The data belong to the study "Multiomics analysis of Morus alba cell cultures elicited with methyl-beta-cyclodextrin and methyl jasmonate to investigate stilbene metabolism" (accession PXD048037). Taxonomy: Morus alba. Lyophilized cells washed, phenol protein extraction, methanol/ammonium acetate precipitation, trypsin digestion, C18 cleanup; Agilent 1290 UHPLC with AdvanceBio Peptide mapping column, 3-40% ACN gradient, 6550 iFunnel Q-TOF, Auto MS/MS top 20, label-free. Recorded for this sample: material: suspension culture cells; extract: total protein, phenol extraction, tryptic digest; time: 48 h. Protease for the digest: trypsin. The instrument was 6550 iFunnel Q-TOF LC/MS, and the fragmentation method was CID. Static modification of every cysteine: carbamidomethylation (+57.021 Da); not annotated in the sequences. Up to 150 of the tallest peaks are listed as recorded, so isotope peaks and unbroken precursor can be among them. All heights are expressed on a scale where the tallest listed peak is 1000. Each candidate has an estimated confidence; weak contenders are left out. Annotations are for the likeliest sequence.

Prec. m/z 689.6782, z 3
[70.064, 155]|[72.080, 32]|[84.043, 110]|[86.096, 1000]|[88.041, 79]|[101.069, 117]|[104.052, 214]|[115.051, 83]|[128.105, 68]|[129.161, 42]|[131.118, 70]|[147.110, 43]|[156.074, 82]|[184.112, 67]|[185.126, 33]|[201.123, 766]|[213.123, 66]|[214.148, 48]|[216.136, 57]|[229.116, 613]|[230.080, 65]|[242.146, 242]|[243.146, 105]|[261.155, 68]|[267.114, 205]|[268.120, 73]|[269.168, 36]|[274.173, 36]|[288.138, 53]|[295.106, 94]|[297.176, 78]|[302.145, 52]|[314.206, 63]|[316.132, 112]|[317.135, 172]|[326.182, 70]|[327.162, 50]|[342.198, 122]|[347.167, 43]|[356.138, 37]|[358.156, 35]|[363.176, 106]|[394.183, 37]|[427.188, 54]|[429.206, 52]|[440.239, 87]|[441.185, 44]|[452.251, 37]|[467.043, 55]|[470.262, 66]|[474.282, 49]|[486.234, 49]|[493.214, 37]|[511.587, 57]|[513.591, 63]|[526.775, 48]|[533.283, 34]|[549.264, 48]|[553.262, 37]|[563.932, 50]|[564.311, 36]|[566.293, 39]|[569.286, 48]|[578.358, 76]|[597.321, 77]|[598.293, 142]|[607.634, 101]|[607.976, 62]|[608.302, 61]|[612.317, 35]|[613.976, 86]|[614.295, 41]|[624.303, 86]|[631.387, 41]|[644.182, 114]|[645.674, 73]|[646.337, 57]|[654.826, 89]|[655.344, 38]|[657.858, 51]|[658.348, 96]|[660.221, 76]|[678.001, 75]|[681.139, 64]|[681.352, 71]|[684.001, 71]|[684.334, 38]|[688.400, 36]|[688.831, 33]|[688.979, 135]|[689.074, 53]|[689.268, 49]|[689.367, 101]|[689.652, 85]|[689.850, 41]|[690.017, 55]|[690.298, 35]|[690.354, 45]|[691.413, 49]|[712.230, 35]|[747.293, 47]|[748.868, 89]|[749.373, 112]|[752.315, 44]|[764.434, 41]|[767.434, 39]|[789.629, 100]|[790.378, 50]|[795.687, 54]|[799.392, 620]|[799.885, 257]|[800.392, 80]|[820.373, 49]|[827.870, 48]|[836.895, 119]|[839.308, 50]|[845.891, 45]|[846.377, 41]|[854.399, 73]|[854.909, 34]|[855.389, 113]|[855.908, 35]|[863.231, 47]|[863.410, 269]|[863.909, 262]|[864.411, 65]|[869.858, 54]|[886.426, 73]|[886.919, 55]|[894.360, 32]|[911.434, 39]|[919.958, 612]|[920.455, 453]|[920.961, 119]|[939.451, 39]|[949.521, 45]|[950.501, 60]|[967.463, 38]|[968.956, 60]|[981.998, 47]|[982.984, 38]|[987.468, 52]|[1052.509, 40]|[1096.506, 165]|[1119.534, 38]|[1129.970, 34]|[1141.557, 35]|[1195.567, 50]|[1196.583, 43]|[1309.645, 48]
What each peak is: 147.11 = y1 +K, 261.16 = y3 +GG, 553.26 = y5 +YE, 681.35 = y6 +K, 1096.51 = y10, 1195.57 = y11 +V, 598.29 = y11++, 654.83 = y12++ +I, 748.87 = y14++ +GM, 799.39 = y15++ +T, 863.41 = y16++ +Q, 919.96 = y17++ +L, 229.12 = b2 +DI, 342.20 = b3 +L, 470.26 = b4 +Q, 243.15 = y3-H2O, 790.38 = y15-H2O++, 854.40 = y16-H2O++, 911.43 = y17-NH3++, 452.25 = b4-H2O, 749.37 = b14-NH3++, 201.12 = a2, 314.21 = a3, 684.00 = p-NH3+++, 115.05 = internal GG, 72.08 = immonium V, 84.04 = immonium E-H2O, 86.10 = immonium L/I, 101.07 = immonium Q, 104.05 = immonium M, 684.33 = p-NH3+++ isotope, 854.91 = y16-H2O++ isotope, 863.91 = y16++ isotope, 864.41 = y16++ 2nd isotope, 920.46 = y17++ isotope, 920.96 = y17++ 2nd isotope
Interpretation: DILQTGMIVGGWDKYEGGK (99%)
Modified residues: none | Matched intensity: 49% | Bonds covered: 11 of 18 | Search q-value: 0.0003